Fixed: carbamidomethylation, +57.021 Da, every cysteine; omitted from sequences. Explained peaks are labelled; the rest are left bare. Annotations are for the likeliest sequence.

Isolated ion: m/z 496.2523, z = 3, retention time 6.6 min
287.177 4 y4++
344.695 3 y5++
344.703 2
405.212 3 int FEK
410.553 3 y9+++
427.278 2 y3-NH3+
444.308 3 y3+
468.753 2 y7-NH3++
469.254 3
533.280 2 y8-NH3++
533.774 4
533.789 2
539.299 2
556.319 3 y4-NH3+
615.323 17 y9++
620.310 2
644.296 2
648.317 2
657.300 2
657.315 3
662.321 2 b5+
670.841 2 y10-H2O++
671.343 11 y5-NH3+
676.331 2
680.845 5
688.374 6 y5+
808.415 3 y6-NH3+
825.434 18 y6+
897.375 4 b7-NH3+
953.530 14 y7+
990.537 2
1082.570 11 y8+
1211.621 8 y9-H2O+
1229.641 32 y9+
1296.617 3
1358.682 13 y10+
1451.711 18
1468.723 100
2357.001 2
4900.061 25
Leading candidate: QEFEKHDELRR
How sure: firm
Modifications: none
Monoisotopic mass: 1485.7324 Da
Intensity explained: 47%
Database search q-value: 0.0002
Precursor neutral mass: 1485.735 Da

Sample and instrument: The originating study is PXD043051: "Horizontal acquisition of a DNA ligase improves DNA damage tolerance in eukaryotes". Biological source: Adineta vaga. Conditions of this sample: material: whole animal soluble protein extract. Proteolytic enzyme: trypsin. Instrument for these spectra: timsTOF Pro.